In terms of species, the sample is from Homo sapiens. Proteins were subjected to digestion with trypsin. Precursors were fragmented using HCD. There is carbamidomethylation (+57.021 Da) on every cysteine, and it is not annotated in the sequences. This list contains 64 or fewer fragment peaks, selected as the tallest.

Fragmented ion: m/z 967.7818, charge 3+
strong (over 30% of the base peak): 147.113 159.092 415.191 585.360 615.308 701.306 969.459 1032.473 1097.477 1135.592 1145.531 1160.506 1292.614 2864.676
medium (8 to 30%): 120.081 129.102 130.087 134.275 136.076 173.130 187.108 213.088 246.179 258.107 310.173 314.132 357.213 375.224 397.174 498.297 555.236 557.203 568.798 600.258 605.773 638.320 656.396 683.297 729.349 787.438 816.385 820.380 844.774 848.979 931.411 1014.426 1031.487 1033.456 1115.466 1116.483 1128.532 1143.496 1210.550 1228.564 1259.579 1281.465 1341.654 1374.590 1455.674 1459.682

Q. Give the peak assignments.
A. y5 at 615.308, immonium W at 159.092, y9 at 1032.473, b7 at 701.306, y10 at 1160.506, y1 at 147.113, b11-H2O at 1097.477, b4 at 415.191, b12 at 1228.564, y12 at 1374.590, y11 at 1259.579, y7 at 816.385, y1-H2O at 129.102, b7-H2O at 683.297, y10-NH3 at 1143.496, internal PESSAQ at 600.258, b11 at 1115.466, y1-NH3 at 130.087, y6 at 729.349, b13 at 1341.654, y8 at 931.411, b12-H2O at 1210.550, b10 at 1014.426, internal QE at 258.107, b4-H2O at 397.174, internal PES at 314.132, b6-H2O at 555.236

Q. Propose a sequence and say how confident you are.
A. TPESSAQPSETILWDVQTDSNPNQEK
Probability correct: 99%
Other possibilities: none

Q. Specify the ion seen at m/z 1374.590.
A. m/z 1374.590, ion y12, the last 12 residues (DVQTDSNPNQEK), charge 1+.

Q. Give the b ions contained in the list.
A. b4, b7, b10, b11, b12 and b13.

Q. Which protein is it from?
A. Zinc finger protein 654 (ZNF654, Q8IZM8), residues 873 to 898.

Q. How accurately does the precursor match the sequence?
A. That is an error of -2.6 ppm, since the calculated m/z is 967.7843.